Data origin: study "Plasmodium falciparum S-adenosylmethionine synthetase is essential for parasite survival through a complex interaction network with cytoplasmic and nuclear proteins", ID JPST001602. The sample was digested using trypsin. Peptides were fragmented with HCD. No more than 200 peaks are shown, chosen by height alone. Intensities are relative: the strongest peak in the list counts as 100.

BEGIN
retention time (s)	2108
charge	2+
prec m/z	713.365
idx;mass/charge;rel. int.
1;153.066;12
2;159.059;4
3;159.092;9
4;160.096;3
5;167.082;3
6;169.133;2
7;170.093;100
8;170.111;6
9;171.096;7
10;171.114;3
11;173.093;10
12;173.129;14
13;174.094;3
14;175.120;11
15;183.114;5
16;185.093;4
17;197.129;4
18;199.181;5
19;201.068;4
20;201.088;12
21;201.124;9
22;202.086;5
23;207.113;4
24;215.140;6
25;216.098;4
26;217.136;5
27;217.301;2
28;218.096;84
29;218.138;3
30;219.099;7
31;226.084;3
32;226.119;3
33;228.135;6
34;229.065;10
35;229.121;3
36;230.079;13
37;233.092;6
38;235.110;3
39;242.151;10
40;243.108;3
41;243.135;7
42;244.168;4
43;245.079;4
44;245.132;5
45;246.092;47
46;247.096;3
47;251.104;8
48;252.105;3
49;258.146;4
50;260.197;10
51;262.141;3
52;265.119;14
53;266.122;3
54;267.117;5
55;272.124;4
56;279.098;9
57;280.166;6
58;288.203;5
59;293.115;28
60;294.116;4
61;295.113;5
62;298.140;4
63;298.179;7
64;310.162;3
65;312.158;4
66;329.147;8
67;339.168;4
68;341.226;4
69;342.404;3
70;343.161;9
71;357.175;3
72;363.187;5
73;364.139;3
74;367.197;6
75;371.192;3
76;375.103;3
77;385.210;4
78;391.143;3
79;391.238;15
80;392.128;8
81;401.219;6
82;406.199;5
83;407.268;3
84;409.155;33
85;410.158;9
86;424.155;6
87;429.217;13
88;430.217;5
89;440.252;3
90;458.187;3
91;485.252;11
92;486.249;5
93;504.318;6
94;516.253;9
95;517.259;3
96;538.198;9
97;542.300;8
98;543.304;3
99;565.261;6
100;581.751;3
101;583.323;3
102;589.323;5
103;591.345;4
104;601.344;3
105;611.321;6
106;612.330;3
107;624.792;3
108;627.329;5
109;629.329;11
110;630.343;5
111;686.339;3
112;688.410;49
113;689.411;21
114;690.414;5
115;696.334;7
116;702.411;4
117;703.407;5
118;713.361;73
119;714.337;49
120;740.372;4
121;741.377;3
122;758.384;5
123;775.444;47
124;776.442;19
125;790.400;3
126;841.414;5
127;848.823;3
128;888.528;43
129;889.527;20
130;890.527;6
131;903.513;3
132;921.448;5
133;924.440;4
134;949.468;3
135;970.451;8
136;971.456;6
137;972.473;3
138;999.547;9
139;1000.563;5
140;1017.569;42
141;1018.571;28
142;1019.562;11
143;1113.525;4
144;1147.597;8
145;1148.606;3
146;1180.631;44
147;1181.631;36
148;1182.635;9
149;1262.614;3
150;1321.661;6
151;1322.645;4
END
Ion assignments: 260.197 [y(2) +IK] | 391.238 [y(3) +M] | 504.318 [y(4) +L] | 688.410 [y(6) +PS] | 775.444 [y(7) +S] | 888.528 [y(8) +L] | 1017.569 [y(9) +E] | 1180.631 [y(10) +Y] | 246.092 [b(2) +NM] | 409.155 [b(3) +Y] | 538.198 [b(4) +E] | 999.547 [y(9)-H2O] | 229.065 [b(2)-NH3] | 391.143 [b(3)-H2O] | 392.128 [b(3)-NH3] | 218.096 [a(2)] | 713.361 [precursor²⁺] | 167.082 [internal SP-H2O] | 173.129 [internal LS-CO] | 183.114 [internal LS-H2O] | 185.093 [internal SP] | 201.124 [internal LS] | 215.140 [internal EL-CO] | 217.136 [internal LM-CO] | 243.135 [internal EL] | 245.132 [internal LM] | 265.119 [internal YE-CO] | 267.117 [internal MY-CO] | 272.124 [internal SPS] | 280.166 [internal LSP-H2O] | 293.115 [internal YE] | 295.113 [internal MY] | 298.179 [internal LSP] | 385.210 [internal LSPS] | 406.199 [internal YEL] | 424.155 [internal MYE] | 429.217 [internal PSLM] | 542.300 [internal PSLMI] | 219.099 [a(2) M+1] | 247.096 [b(2) M+1] | 266.122 [internal YE-CO M+1] | 294.116 [internal YE M+1] | 410.158 [b(3) M+1] | 430.217 [internal PSLM M+1] | 543.304 [internal PSLMI M+1] | 689.411 [y(6) M+1] | 690.414 [y(6) M+2] | 776.442 [y(7) M+1] | 889.527 [y(8) M+1] | 890.527 [y(8) M+2] | 1018.571 [y(9) M+1] | 1181.631 [y(10) M+1] | 1182.635 [y(10) M+2]
Putative peptide: NMYELSPSLMIK 99%
Chemical formula: C63H104N14O19S2; Explained intensity: 58%